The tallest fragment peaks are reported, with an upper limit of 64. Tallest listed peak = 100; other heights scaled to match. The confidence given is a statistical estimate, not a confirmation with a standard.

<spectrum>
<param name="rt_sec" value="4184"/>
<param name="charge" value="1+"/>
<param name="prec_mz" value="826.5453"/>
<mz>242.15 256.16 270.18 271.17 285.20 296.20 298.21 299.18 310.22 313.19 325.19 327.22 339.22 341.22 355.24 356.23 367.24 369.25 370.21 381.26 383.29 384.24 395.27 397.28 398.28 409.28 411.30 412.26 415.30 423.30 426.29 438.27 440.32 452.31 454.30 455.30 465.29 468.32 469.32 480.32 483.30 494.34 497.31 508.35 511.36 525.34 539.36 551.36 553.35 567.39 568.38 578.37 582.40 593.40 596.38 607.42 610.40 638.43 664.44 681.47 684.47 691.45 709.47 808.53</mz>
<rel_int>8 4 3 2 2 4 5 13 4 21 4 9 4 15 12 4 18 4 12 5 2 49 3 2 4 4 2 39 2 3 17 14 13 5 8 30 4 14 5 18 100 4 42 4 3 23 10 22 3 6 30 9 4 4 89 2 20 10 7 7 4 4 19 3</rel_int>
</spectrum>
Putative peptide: AAVGLALLV, favoured; else IQGIAIIV, outside chance
Annotation, assuming the first:
415.30 → y4
684.47 → y7 +VGL
242.15 → b3 +AAV
299.18 → b4 +G
412.26 → b5 +L
483.30 → b6 +A
596.38 → b7 +L
709.47 → b8 +L
397.28 → y4-18
465.29 → b6-18
578.37 → b7-18
691.45 → b8-18
455.30 → a6
568.38 → a7
681.47 → a8
808.53 → precursor-18
270.18 → int(VGL)
298.21 → int(LAL)
341.22 → int(AVGL)
355.24 → int(GLAL)
411.30 → int(LALL)
356.23 → int(GLAL) 13C

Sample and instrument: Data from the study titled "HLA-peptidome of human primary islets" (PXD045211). The material is from Homo sapiens. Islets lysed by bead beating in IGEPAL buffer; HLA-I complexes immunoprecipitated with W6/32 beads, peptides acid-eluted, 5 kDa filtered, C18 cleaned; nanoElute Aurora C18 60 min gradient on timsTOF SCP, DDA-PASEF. The sample: material: pancreatic islets; clinical group: non-diabetic donor; treatment: none (untreated); extract: HLA class I-bound peptides (W6/32 immunoprecipitation). Undigested sample; no protease applied. MS used: timsTOF SCP.